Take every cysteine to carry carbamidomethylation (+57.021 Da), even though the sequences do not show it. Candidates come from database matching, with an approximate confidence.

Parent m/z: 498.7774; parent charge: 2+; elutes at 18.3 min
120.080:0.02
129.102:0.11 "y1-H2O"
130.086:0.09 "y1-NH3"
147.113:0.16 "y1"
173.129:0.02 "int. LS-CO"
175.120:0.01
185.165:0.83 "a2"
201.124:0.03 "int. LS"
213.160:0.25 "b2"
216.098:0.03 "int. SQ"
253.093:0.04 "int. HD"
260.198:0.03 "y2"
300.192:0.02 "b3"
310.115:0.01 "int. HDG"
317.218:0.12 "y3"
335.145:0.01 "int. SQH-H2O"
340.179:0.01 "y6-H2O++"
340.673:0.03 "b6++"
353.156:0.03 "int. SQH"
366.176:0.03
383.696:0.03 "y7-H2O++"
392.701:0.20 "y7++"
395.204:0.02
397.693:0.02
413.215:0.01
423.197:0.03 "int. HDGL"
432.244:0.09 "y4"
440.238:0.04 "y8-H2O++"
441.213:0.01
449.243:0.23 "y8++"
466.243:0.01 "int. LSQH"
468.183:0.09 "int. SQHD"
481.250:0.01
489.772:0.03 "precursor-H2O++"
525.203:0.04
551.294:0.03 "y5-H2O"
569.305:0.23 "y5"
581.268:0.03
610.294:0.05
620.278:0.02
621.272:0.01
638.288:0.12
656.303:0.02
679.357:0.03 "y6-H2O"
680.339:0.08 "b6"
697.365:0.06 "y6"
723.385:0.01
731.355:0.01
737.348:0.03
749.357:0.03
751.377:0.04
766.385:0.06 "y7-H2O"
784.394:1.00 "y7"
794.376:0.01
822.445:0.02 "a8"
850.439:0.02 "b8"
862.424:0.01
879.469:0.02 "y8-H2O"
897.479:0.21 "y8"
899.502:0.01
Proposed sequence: VLSQHDGLK (confidence 99%)
Modifications: none
Calculated mass: 995.5400 Da
Share of listed intensity explained: 88%
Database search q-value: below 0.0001
Order not shown by the fragments: none

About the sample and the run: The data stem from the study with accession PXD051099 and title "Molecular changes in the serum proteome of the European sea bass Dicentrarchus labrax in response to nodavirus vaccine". The biological source of the sample is Dicentrarchus labrax. The sample: material: blood serum. Enzyme used for proteolysis: trypsin. The instrument in this experiment was Orbitrap Exploris 480.